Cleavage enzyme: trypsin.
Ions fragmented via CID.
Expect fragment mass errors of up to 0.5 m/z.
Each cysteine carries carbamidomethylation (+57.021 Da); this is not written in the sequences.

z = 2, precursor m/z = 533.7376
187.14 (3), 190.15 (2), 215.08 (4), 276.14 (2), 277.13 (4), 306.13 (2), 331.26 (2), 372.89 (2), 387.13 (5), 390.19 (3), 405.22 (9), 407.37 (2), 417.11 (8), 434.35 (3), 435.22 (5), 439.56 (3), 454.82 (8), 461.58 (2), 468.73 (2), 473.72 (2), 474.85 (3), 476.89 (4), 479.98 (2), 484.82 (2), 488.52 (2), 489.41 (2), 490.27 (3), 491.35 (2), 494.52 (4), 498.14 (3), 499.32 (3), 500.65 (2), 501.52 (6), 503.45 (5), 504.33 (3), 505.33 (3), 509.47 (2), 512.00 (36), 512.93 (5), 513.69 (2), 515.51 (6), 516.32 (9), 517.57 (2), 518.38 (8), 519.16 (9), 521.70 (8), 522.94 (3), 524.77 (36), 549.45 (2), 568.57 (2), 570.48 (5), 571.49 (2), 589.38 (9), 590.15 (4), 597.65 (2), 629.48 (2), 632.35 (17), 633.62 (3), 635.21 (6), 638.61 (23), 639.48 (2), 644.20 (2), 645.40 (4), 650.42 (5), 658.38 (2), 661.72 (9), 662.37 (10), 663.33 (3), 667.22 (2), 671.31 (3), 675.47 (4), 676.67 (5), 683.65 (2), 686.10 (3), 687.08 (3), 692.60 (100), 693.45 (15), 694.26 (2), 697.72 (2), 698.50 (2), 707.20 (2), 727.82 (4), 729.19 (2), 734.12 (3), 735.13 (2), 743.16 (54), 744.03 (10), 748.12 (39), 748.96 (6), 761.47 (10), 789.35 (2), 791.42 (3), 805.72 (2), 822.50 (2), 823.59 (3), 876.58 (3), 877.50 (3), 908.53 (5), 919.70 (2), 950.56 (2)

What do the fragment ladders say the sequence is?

Precursor neutral mass is 1065.461 Da (m/z 533.7376, charge state 2+).

The y ladder begins at 19.018 (water plus a proton) and is read from the C-terminus:
y2 276.14: +257.12 = a gap that could be A + W, or C(+57.02) + P, or E + K/Q, or R + T
y3 405.22: +129.08 = E
y4 518.38: +113.16 = L/I
y5 632.35: +113.97 = N
y6 761.47: +129.12 = E
y7 908.53: +147.06 = F
From the final y ion to the full peptide (MH+): 157.94 = a gap that could be A + S, or G + T

Here is the b series, read from the N-terminus and starting from a proton (1.007):
b? 306.13: +305.12 = an unread stretch
b? 435.22: +129.09 = E
b? 662.37: +227.15 = a gap that could be A + R, or K/Q + V, or L/I + N
b? 791.42: +129.05 = E
Subtracting water and the last b ion from MH+: 257.04 = a gap that could be A + W, or C(+57.02) + P, or E + K/Q, or R + T

These steps get as far as {157.94}FENLE{257.12}, leaving the gaps open. Leu and Ile weigh the same, so both are written L.

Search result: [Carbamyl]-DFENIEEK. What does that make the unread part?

157.94: [Carbamyl]-D, 158.033 by calculation
257.12: EK, 257.138 by calculation
Peptide mass: 1065.461 Da (calculated).

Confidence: 0.85
Fragment annotation: parent-18^2+ 524.77; y5 632.35; y6 761.47; b5 662.37; y3 405.22; y7^2+ 454.82; y4 518.38; b3 435.22; y7 908.53; b5-17 645.40; b6 791.42; b5 isotope 663.33; b2 306.13; y2 276.14